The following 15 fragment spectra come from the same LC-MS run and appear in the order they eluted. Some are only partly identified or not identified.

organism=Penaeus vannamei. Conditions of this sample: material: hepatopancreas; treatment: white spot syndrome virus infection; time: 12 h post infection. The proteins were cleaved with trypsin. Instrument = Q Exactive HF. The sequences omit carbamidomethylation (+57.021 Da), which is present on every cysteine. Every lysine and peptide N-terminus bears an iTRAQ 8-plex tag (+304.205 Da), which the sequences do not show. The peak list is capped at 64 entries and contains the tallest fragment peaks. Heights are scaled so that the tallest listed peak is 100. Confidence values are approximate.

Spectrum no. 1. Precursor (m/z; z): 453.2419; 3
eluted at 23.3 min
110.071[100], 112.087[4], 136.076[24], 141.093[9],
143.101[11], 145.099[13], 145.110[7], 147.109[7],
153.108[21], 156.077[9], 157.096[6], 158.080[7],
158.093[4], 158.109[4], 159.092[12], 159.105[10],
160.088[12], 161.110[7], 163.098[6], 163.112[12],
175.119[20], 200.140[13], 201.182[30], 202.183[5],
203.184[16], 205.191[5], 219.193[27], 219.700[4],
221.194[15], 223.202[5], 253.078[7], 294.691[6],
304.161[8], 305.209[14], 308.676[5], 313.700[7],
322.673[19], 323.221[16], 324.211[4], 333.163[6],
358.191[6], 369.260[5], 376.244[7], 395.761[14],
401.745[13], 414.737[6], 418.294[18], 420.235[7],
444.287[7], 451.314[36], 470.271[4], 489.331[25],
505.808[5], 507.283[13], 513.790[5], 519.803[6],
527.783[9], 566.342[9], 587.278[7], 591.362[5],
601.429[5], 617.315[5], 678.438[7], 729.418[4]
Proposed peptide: RFYGPEER
Reliability: probable
Formula: C54[13C]7H92N17[15N]O17
Explained intensity: 12%
Backbone bonds with an ion: 4 of 7
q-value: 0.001
Order taken from the database: R1-Y3, P5-E6
Fragment ions: y1 = 175.119 | y2 = 304.161 | y5 = 587.278 | b4++ = 414.737 | b6++ = 527.783 | y1-NH3 = 158.093 | b2-NH3 = 591.362 | imm R-NH3 = 112.087 | imm Y = 136.076

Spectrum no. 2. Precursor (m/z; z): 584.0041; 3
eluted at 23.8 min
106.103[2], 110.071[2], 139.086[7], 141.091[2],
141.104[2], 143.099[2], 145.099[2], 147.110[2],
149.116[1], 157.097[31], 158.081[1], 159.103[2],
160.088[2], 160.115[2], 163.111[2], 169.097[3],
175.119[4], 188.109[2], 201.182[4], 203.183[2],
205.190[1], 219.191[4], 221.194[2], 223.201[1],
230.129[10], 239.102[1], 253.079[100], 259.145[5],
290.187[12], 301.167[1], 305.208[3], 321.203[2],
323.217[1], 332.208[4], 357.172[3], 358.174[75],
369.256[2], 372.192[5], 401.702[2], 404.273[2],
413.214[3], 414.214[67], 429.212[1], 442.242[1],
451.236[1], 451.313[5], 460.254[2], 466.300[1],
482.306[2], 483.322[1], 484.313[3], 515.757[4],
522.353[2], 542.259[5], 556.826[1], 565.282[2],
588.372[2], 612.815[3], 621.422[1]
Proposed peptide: SHTGDVEVVAK
Reliability: probable
Formula: C62[13C]14H128N20[15N]2O24
Explained intensity: 4%
Backbone bonds with an ion: 6 of 10
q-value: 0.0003
Order taken from the database: S1-D5
Fragment ions: y1 = 451.313 | y2 = 522.353 | y3 = 621.422 | b5++ = 401.702 | b6++ = 451.236 | b7++ = 515.757 | imm H = 110.071

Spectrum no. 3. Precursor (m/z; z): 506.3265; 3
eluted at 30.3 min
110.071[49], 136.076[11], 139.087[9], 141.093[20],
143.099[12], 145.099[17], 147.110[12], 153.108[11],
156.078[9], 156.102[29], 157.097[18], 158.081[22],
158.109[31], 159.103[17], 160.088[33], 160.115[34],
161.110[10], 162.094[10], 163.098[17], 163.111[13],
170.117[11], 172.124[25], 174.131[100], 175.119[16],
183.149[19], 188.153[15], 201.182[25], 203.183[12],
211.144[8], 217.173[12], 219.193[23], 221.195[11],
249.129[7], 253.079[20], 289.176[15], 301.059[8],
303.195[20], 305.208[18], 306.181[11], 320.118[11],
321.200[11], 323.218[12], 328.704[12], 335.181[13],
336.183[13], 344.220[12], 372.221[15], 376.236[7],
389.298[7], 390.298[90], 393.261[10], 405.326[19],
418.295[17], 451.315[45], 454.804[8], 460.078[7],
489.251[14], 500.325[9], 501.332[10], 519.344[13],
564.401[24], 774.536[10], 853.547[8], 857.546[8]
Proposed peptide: LTHSPIIK
Reliability: confident
Formula: C56[13C]14H121N17[15N]2O17
Explained intensity: 25%
Backbone bonds with an ion: 6 of 7
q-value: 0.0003
Order taken from the database: P5-I6
Fragment ions: y1 = 451.315 | y2 = 564.401 | y4 = 774.536 | b1 = 418.295 | b2 = 519.344 | b3++ = 328.704 | b4++ = 372.221 | b2-H2O = 501.332 | a1 = 390.298 | precursor-H2O+++ = 500.325 | imm H = 110.071

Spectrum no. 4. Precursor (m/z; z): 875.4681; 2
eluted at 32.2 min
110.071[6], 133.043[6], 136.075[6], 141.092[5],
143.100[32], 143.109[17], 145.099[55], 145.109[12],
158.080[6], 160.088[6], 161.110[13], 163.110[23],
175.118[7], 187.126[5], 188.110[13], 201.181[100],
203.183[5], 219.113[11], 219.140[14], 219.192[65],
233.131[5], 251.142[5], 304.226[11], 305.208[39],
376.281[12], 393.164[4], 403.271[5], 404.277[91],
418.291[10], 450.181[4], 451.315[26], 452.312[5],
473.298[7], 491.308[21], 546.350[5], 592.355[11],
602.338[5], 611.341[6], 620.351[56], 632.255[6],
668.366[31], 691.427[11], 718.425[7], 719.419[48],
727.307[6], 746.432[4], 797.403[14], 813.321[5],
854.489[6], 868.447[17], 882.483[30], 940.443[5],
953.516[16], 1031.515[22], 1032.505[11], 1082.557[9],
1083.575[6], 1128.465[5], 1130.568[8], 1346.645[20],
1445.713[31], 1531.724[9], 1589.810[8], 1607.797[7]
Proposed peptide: VSEVYAEGCK
Reliability: confident
Formula: C62[13C]14H124N18[15N]2O24S
Explained intensity: 48%
Backbone bonds with an ion: 9 of 9
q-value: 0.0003
Order taken from the database: none
Fragment ions: y1 = 451.315 | y2 = 611.341 | y3 = 668.366 | y4 = 797.403 | y5 = 868.447 | y6 = 1031.515 | y7 = 1130.568 | y9 = 1346.645 | b1 = 404.277 | b2 = 491.308 | b3 = 620.351 | b4 = 719.419 | b5 = 882.483 | b6 = 953.516 | b7 = 1082.557 | b2-H2O = 473.298 | b3-H2O = 602.338 | a1 = 376.281 | a3 = 592.355 | a4 = 691.427 | a5 = 854.489 | imm C(cam) = 133.043 | imm Y = 136.075 | tag ion = 305.208

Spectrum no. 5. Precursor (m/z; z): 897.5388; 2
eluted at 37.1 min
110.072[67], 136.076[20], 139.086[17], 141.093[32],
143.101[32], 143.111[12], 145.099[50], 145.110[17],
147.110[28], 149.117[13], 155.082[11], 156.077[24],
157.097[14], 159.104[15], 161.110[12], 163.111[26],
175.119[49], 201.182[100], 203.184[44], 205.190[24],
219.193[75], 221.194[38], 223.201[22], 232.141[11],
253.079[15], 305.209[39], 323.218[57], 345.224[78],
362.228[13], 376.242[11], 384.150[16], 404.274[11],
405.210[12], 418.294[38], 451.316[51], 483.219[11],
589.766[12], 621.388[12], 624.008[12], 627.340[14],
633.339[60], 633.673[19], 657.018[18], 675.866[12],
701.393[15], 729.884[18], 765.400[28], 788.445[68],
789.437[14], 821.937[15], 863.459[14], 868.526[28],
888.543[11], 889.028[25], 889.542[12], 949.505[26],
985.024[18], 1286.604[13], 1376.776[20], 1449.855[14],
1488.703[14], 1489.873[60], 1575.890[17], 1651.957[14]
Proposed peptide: INKELQDLGR
Reliability: confident
Formula: C64[13C]14H136N22[15N]2O23
Explained intensity: 15%
Backbone bonds with an ion: 5 of 9
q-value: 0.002
Order taken from the database: N2-E4, L5-D7
Fragment ions: y1 = 175.119 | y2 = 232.141 | y3 = 345.224 | y6 = 701.393 | y9 = 1376.776 | b1 = 418.294 | b7 = 1449.855 | precursor-H2O++ = 888.543 | precursor-NH3++ = 889.028

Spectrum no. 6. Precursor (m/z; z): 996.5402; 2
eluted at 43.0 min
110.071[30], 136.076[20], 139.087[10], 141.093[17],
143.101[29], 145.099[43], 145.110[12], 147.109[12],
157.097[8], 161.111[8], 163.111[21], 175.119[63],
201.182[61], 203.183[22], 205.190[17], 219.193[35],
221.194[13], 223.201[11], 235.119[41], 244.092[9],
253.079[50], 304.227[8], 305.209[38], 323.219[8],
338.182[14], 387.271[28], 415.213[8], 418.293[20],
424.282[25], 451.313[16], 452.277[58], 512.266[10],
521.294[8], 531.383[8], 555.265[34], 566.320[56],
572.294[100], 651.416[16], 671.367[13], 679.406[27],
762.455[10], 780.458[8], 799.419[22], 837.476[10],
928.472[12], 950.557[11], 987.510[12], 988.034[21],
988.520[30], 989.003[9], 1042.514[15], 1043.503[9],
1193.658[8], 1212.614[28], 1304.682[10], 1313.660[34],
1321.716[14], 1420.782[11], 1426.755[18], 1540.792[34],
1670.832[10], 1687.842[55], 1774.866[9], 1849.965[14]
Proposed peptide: FNLTGLNEQVPHYR
Reliability: confident
Formula: C83[13C]7H138N25[15N]O25
Explained intensity: 54%
Backbone bonds with an ion: 12 of 13
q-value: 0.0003
Order taken from the database: P11-H12
Fragment ions: y1 = 175.119 | y2 = 338.182 | y4 = 572.294 | y5 = 671.367 | y6 = 799.419 | y7 = 928.472 | y8 = 1042.514 | y10 = 1212.614 | y11 = 1313.660 | y12 = 1426.755 | y13 = 1540.792 | b1 = 452.277 | b2 = 566.320 | b3 = 679.406 | b4 = 780.458 | b5 = 837.476 | b6 = 950.557 | b8 = 1193.658 | b9 = 1321.716 | b10 = 1420.782 | y4-NH3 = 555.265 | b4-H2O = 762.455 | b9-NH3 = 1304.682 | a1 = 424.282 | a3 = 651.416 | precursor-H2O++ = 987.510 | precursor-NH3++ = 988.034 | int(PH) = 235.119 | int(NE) = 244.092 | imm H = 110.071 | imm Y = 136.076

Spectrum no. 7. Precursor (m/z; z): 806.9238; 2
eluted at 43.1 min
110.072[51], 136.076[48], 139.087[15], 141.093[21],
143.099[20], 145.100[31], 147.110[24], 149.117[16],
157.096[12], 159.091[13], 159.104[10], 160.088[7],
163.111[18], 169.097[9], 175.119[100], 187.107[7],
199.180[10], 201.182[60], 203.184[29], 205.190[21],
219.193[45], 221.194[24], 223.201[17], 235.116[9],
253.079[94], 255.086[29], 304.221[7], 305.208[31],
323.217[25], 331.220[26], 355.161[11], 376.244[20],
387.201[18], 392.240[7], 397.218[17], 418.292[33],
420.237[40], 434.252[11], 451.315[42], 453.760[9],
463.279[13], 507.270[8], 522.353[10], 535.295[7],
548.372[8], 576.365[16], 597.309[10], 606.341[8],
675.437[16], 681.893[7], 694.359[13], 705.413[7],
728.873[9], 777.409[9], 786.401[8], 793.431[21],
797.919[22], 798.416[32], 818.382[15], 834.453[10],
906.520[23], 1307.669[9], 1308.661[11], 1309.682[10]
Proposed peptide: DSVVEFWDRR
Reliability: confident
Formula: C65[13C]7H109N20[15N]O21
Explained intensity: 21%
Backbone bonds with an ion: 7 of 9
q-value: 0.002
Order taken from the database: F6-D8
Fragment ions: y1 = 175.119 | y2 = 331.220 | y9++ = 597.309 | b1 = 420.237 | b2 = 507.270 | b3 = 606.341 | b4 = 705.413 | b5 = 834.453 | a1 = 392.240 | precursor-H2O++ = 797.919 | precursor-NH3++ = 798.416 | imm W = 159.091

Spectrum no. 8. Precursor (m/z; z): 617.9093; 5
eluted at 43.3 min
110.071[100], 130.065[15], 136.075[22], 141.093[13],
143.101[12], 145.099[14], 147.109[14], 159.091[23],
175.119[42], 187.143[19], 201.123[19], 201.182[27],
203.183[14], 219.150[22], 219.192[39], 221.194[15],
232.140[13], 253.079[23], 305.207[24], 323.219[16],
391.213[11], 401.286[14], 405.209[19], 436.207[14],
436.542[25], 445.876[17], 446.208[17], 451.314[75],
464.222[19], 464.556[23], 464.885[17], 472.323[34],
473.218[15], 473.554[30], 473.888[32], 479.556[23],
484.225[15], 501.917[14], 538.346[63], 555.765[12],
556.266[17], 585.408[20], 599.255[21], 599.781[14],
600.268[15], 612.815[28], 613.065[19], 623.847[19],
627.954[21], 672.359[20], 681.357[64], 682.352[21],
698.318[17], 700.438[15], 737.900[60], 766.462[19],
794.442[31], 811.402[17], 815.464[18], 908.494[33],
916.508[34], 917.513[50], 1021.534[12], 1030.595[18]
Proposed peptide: VFNTDESSDVHPFGEVPILVDHDGR
Reliability: probable
Formula: C129[13C]7H205N36[15N]O45
Explained intensity: 15%
Backbone bonds with an ion: 7 of 24
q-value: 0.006
Order taken from the database: V1-V16, P17-I18, H22-D23
Fragment ions: y1 = 175.119 | y2 = 232.140 | y4 = 484.225 | y5 = 599.255 | y6 = 698.318 | y7 = 811.402 | y9 = 1021.534 | imm H = 110.071

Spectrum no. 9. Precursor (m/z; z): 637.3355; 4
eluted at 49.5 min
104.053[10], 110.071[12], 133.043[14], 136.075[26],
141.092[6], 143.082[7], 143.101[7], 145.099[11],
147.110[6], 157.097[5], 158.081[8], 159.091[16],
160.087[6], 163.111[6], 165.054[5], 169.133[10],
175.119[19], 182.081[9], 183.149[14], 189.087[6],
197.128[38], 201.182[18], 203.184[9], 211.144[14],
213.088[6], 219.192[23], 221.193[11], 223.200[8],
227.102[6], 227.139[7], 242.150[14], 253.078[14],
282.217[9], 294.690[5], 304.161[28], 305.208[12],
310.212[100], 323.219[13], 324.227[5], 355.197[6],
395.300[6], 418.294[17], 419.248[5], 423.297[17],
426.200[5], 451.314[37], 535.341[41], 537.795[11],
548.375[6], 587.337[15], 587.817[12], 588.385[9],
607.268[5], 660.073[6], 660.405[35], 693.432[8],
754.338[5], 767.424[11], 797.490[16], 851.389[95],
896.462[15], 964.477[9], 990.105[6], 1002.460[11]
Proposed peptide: ISFDEFCAVVGNTDVHK
Reliability: probable
Formula: C99[13C]14H176N28[15N]2O34S
Explained intensity: 15%
Backbone bonds with an ion: 7 of 16
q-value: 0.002
Order taken from the database: S2-D4, F6-V9, G11-V15
Fragment ions: y1 = 451.314 | y2 = 588.385 | y2++ = 294.690 | y7++ = 537.795 | y8++ = 587.337 | b1 = 418.294 | b4 = 767.424 | b5 = 896.462 | imm H = 110.071 | imm C(cam) = 133.043

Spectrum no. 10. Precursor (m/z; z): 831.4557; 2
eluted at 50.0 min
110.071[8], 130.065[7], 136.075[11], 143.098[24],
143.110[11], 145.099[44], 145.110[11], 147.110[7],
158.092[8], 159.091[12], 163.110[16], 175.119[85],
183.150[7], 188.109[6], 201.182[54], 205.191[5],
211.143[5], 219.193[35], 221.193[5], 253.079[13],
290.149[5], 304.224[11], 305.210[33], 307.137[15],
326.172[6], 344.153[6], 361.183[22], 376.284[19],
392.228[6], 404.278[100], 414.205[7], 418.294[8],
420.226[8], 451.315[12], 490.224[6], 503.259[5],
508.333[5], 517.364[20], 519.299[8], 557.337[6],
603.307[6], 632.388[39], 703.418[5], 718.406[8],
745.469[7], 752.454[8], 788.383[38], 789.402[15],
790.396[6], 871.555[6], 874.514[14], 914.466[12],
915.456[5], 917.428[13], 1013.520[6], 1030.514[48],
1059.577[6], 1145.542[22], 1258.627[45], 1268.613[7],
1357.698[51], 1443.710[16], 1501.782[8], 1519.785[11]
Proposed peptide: VLDLEGQLEADR
Reliability: confident
Formula: C64[13C]7H120N19[15N]O25
Explained intensity: 49%
Backbone bonds with an ion: 10 of 11
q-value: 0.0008
Order taken from the database: G6-Q7
Fragment ions: y1 = 175.119 | y2 = 290.149 | y3 = 361.183 | y4 = 490.224 | y5 = 603.307 | y7 = 788.383 | y8 = 917.428 | y9 = 1030.514 | y10 = 1145.542 | y11 = 1258.627 | b1 = 404.278 | b2 = 517.364 | b3 = 632.388 | b4 = 745.469 | b5 = 874.514 | y1-NH3 = 158.092 | y3-NH3 = 344.153 | a1 = 376.284 | tag ion = 305.210

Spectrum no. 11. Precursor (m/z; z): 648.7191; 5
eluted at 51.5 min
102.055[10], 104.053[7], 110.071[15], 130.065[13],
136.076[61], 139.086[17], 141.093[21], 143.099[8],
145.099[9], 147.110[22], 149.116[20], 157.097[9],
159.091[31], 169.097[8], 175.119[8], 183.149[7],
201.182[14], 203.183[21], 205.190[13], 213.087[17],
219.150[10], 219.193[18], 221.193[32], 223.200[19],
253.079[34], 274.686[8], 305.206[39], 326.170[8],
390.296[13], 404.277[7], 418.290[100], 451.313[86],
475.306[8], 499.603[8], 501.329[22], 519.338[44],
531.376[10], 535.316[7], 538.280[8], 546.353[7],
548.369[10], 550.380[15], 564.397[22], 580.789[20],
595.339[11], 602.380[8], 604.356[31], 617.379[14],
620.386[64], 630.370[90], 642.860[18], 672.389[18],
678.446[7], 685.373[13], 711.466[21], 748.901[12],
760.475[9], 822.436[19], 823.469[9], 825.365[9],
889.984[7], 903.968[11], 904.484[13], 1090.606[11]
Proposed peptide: THYGGPWGMNEDYATDYWLQVK
Reliability: possible
Fragment ions: y1 = 451.313 | y2 = 550.380 | y3 = 678.446 | b8++ = 580.789 | b12++ = 825.365 | imm E = 102.055 | imm M = 104.053 | imm H = 110.071 | imm Y = 136.076 | imm W = 159.091

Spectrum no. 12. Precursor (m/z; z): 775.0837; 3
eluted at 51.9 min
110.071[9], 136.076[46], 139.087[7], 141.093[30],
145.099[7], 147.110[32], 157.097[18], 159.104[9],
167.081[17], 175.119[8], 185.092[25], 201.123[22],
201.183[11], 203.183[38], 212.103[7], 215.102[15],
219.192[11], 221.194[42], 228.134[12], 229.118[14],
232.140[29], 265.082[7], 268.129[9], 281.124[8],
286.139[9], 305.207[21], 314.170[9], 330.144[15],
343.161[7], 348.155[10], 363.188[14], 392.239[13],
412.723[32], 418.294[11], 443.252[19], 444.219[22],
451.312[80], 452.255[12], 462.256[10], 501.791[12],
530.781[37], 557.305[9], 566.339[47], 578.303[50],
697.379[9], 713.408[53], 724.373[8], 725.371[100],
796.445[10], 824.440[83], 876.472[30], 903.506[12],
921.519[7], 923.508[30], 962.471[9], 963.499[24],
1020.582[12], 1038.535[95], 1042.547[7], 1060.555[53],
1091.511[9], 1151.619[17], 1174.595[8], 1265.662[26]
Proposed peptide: LATETTVLVENYQLPDGR
Reliability: probable
Formula: C95[13C]7H167N26[15N]O34
Explained intensity: 13%
Backbone bonds with an ion: 9 of 17
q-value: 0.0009
Order taken from the database: A2-T6, L8-V9, N11-Q13, P15-D16
Fragment ions: y1 = 175.119 | y2 = 232.140 | y4 = 444.219 | y5 = 557.305 | y8 = 962.471 | y9 = 1091.511 | b1 = 418.294 | b6 = 921.519 | b7 = 1020.582 | y3-NH3 = 330.144 | b6-H2O = 903.506 | imm Y = 136.076

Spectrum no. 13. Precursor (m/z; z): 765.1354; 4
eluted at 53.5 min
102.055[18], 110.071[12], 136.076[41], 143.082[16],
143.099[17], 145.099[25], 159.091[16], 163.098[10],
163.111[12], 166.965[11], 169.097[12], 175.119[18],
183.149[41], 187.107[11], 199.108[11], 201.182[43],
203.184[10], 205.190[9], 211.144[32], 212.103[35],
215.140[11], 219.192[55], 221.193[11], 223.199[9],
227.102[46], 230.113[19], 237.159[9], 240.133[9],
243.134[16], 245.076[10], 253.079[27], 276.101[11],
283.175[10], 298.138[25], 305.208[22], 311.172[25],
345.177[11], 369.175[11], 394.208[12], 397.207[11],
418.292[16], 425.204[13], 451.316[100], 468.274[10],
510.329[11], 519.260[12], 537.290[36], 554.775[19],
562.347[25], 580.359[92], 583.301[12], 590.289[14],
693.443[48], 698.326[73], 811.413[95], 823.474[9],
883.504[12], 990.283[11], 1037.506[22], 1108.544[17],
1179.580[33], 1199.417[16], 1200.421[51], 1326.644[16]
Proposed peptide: YDDLPEAAFYM[Oxidation]QGSIEDVIEK
Reliability: confident
Formula: C123[13C]14H209N29[15N]2O45S
Explained intensity: 42%
Backbone bonds with an ion: 11 of 20
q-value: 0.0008
Order taken from the database: P5-E6, Y10-V18
Fragment ions: y1 = 451.316 | y2 = 580.359 | y3 = 693.443 | b1 = 468.274 | b2 = 583.301 | b3 = 698.326 | b4 = 811.413 | b6 = 1037.506 | b7 = 1108.544 | b8 = 1179.580 | b9 = 1326.644 | y2-H2O = 562.347 | int(PEA) = 298.138 | int(PEAA) = 369.175 | imm E = 102.055 | imm Y = 136.076

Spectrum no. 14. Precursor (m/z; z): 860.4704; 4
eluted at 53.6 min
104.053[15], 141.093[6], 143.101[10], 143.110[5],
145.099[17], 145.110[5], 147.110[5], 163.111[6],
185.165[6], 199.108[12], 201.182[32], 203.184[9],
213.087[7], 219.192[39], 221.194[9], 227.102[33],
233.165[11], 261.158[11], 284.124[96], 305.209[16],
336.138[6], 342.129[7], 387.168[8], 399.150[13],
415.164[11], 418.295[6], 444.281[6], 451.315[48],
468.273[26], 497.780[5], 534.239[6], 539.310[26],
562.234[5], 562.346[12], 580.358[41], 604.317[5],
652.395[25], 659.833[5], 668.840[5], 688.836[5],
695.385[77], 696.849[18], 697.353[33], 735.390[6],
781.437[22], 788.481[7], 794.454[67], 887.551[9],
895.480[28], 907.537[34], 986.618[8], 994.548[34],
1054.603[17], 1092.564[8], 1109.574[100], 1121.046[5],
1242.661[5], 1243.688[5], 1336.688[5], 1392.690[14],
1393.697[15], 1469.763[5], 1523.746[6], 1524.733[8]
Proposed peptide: IQELVVVLGEHDMDKEEGTEQK
Reliability: probable
Formula: C128[13C]21H248N37[15N]3O49S
Explained intensity: 9%
Backbone bonds with an ion: 6 of 21
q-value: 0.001
Order taken from the database: Q2-L4, V7-L8, G9-Q21
Fragment ions: y1 = 451.315 | y14++ = 1121.046 | b1 = 418.295 | b4 = 788.481 | b5 = 887.551 | b6 = 986.618 | y2-NH3 = 562.346 | imm M = 104.053
Further peaks fit a co-eluting peptide: YALENVDPEGMFLVDEK, charge 3, m/z 859.78; its peaks: b2 = 539.310 | y2 = 580.358 | b3 = 652.395 | y3 = 695.385 | b4 = 781.437 | y4 = 794.454 | b5 = 895.480 | y5 = 907.537 | b6 = 994.548 | y6 = 1054.603 | b7 = 1109.574 | y8 = 1242.661 | b10 = 1392.690

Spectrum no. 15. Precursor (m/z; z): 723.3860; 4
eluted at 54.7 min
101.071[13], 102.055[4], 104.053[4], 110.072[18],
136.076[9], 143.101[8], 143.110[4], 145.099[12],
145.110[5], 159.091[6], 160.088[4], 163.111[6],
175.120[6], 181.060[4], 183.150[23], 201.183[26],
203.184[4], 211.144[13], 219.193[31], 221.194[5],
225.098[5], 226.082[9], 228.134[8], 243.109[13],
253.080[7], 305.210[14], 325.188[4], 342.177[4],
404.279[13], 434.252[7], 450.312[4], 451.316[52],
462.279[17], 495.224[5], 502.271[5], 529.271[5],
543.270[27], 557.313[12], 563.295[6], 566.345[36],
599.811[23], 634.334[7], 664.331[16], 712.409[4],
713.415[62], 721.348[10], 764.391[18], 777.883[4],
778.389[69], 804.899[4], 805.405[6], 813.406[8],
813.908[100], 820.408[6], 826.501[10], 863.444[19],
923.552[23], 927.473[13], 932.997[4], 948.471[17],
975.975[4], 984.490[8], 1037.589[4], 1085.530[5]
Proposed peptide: EEAWQHIEDLAVQNPLFDK
Reliability: confident
Formula: C117[13C]14H200N32[15N]2O39
Explained intensity: 73%
Backbone bonds with an ion: 17 of 18
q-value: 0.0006
Order taken from the database: D9-L10
Fragment ions: y1 = 451.316 | y2 = 566.345 | y3 = 713.415 | y4 = 826.501 | y5 = 923.552 | y5++ = 462.279 | y6 = 1037.589 | b1 = 434.252 | b2 = 563.295 | b3 = 634.334 | b4 = 820.408 | b5 = 948.471 | b6 = 1085.530 | b6++ = 543.270 | b7++ = 599.811 | b8++ = 664.331 | b10++ = 778.389 | b11++ = 813.908 | b12++ = 863.444 | b13++ = 927.473 | b14++ = 984.490 | b11-H2O++ = 804.899 | b14-NH3++ = 975.975 | int(PL-CO) = 183.150 | int(PL) = 211.144 | int(VQ) = 228.134 | int(QN) = 243.109 | int(NPL) = 325.188 | int(VQN) = 342.177 | imm Q = 101.071 | imm E = 102.055 | imm H = 110.072 | imm W = 159.091 | tag ion = 305.210 | b11-H2O++ M+1 = 805.405